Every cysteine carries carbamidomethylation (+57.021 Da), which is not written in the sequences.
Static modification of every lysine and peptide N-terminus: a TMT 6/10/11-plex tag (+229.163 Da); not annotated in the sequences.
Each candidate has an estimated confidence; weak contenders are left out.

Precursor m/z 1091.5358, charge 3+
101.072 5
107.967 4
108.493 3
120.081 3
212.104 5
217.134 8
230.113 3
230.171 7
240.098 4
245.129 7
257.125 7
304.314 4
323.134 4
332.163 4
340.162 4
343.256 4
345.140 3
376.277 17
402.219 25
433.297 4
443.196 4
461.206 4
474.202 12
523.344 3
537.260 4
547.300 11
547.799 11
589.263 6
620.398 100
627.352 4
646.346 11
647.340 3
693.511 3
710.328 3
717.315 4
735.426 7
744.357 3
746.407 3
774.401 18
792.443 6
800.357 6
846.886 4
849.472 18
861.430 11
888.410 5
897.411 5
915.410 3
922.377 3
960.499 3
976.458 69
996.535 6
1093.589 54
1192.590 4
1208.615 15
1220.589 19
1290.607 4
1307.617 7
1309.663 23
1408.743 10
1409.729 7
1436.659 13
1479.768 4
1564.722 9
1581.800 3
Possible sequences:
  GDPFQSDPFSEQQTAVTDPFGGDPFK, confident, 99%
Modified residues: only the fixed ones | Theoretical neutral mass: 3271.5715 Da | Protein match: Epidermal growth factor receptor substrate 15-like 1 (Eps15l1, A0A8I6A726) | Organism: Rattus norvegicus | Measured neutral mass: 3271.586 Da | Residues the ladder does not order: G1-D2, P3-F4, P8-F9, Q13-T14
Fragment assignments:
101.072 5 imm Q
107.967 4 ?
108.493 3 ?
120.081 3 imm F
212.104 5 internal QT-H2O
217.134 8 internal PF-CO
230.113 3 internal QT
230.171 7 intact tag
240.098 4 ?
245.129 7 internal PF
257.125 7 internal QQ
304.314 4 ?
323.134 4 ?
332.163 4 internal PFS
340.162 4 ?
343.256 4 ?
345.140 3 internal SEQ
376.277 17 y1
402.219 25 b2
433.297 4 ?
443.196 4 ?
461.206 4 internal PFSE
474.202 12 internal PFGGD
523.344 3 y2
537.260 4 ?
547.300 11 y8²⁺
547.799 11 y8²⁺ isotope
589.263 6 internal PFSEQ
620.398 100 y3
627.352 4 ?
646.346 11 b4
647.340 3 ?
693.511 3 ?
710.328 3 ?
717.315 4 ?
735.426 7 y4
744.357 3 ?
746.407 3 a5
774.401 18 b5
792.443 6 y5
800.357 6 ?
846.886 4 ?
849.472 18 y6
861.430 11 b6
888.410 5 ?
897.411 5 ?
915.410 3 ?
922.377 3 ?
960.499 3 ?
976.458 69 b7
996.535 6 y7
1093.589 54 y8
1192.590 4 a9
1208.615 15 y9
1220.589 19 b9
1290.607 4 ?
1307.617 7 b10
1309.663 23 y10
1408.743 10 y11
1409.729 7 ?
1436.659 13 b11
1479.768 4 y12
1564.722 9 b12
1581.800 3 ?

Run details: The sample was sourced from Rattus norvegicus. Experimental condition: material: adenohypophysis; multiplexed conditions: negative control and GnRH (gonadorelin) treated. The peptides come from proteins digested with trypsin. Run on Q Exactive HF, fragmented with HCD.